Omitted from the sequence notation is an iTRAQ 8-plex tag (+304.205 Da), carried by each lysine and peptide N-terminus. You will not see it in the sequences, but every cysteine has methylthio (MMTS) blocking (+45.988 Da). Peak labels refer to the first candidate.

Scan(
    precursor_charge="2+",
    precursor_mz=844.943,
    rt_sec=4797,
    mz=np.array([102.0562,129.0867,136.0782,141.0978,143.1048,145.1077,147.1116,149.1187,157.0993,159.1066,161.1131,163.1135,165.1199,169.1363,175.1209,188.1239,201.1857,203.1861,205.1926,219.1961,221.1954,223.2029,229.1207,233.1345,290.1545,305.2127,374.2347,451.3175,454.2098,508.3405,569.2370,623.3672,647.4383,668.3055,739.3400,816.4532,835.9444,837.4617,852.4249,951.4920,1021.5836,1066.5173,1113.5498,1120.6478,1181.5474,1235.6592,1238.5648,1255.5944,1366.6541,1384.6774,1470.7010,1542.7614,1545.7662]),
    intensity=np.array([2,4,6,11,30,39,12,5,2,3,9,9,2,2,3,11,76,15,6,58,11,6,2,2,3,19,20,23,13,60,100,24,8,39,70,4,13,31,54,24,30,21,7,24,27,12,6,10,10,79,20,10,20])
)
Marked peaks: {"tag ion": 305.2127, "y1": 451.3175, "b1": 454.2098, "y2": 508.3405, "b2": 569.2370, "y3": 623.3672, "b3": 668.3055, "b4": 739.3400, "precursor-H2O++": 835.9444, "y5": 837.4617, "b5": 852.4249, "b6": 951.4920, "y7": 1021.5836, "b7": 1066.5173, "y8": 1120.6478, "b8": 1181.5474, "b9": 1238.5648}
Candidates:
* CDVAIVDDGK | 99%
Elemental formula: C57[13C]14H121N17[15N]2O23S2
Share of listed intensity explained: 52%
Cleavages seen: 9 of 9
Observed mass: 1687.871 Da
Order not fixed by the main ion series: none

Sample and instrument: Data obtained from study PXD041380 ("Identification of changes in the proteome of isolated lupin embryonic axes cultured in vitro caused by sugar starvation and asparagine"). Species in the dataset: Lupinus albus and Lupinus mutabilis. Sample details: material: embryonic axes; time: 96 h in vitro culture; medium: Heller medium. Enzyme: trypsin. Tandem mass spectra were obtained on Q Exactive.